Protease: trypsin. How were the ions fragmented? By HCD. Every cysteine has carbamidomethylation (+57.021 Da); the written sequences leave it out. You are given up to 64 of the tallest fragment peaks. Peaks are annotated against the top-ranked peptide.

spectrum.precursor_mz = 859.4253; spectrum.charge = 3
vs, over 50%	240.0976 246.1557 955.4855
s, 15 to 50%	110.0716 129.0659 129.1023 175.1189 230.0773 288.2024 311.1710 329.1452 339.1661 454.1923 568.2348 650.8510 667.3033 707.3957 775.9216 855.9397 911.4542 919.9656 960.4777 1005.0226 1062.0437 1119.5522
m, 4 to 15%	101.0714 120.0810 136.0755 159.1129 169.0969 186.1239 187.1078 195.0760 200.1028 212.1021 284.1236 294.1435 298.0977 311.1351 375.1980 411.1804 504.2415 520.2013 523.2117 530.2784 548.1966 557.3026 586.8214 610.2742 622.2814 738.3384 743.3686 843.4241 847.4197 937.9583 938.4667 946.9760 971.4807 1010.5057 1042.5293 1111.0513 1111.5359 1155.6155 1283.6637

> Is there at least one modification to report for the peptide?
Yes, the peptide bears cyclisation to pyroglutamate on the N-terminus.

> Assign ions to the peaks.
101.0714 immonium Q, 110.0716 immonium H, 175.1189 y1, 200.1028 int(AQ), 212.1021 a2, 230.0773 int(DN), 240.0976 b2, 246.1557 y2, 298.0977 int(CH), 311.1710 a3, 329.1452 int(VDN), 339.1661 b3, 375.1980 y3, 411.1804 int(CHI), 454.1923 b4, 504.2415 y4, 530.2784 y9^2, 568.2348 b5, 586.8214 y10^2, 650.8510 y11^2, 667.3033 b6, 707.3957 y12^2, 738.3384 b7, 775.9216 y13^2, 843.4241 y7-17, 847.4197 y14-17^2, 855.9397 y14^2, 911.4542 y15-17^2, 919.9656 y15^2, 946.9760 y16-17^2, 955.4855 y16^2, 971.4807 y8-17, 1005.0226 y17^2, 1042.5293 y9-17, 1062.0437 y18^2, 1119.5522 y19^2, 1155.6155 y10-17, 1283.6637 y11-17

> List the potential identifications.
- [-17.0265]-QQVDNVAQCHIQLAQSLREEAR [secure]

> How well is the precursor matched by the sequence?
Error in ppm: -0.8 (calculated m/z 859.4260).